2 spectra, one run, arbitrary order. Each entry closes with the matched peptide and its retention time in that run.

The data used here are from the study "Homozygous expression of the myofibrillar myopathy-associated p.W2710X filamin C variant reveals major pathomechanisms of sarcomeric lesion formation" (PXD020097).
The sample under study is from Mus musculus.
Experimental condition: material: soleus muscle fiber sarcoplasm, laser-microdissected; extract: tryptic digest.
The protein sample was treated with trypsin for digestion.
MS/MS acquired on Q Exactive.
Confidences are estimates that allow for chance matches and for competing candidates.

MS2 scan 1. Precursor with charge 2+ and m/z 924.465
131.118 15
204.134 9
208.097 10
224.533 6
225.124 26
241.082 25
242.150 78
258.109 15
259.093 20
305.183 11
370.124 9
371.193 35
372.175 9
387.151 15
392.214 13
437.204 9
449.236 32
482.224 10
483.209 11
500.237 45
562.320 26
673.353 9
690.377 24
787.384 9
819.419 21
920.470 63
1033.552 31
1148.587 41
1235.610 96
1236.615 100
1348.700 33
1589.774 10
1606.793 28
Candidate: LQEEISDLTEQLGSTGK
Reliability: 0.99
Competing matches: n/a
Matched peaks: 204.13 (y2), 225.12 (b2-NH3), 241.08 (int. EE-H2O), 242.15 (b2), 258.11 (int. QE), 259.09 (int. EE), 305.18 (y3), 371.19 (b3), 372.18 (int. EEI), 387.15 (int. QEE), 392.21 (y4), 449.24 (y5), 482.22 (b4-H2O), 483.21 (b4-NH3), 500.24 (b4), 562.32 (y6), 673.35 (y7-NH3), 690.38 (y7), 819.42 (y8), 920.47 (y9), 1033.55 (y10), 1148.59 (y11), 1235.61 (y12), 1236.62 (y12 isotope), 1348.70 (y13), 1606.79 (y15)
RT (min): 69.2

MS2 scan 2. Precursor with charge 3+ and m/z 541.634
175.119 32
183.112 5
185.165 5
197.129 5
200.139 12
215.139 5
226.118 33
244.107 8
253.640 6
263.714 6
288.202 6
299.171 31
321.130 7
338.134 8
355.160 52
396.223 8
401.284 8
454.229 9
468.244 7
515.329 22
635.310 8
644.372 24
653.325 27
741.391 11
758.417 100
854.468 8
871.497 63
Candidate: QGLPQEVLNENLLR
Reliability: 0.99
Competing matches: n/a
Matched peaks: 175.12 (y1), 226.12 (int. PQ), 288.20 (y2), 299.17 (b3), 355.16 (int. PQE), 396.22 (b4), 401.28 (y3), 454.23 (int. PQEV), 468.24 (int. LPQE), 515.33 (y4), 635.31 (b6-H2O), 644.37 (y5), 653.33 (b6), 741.39 (y6-NH3), 758.42 (y6), 854.47 (y7-NH3), 871.50 (y7)
RT (min): 74.1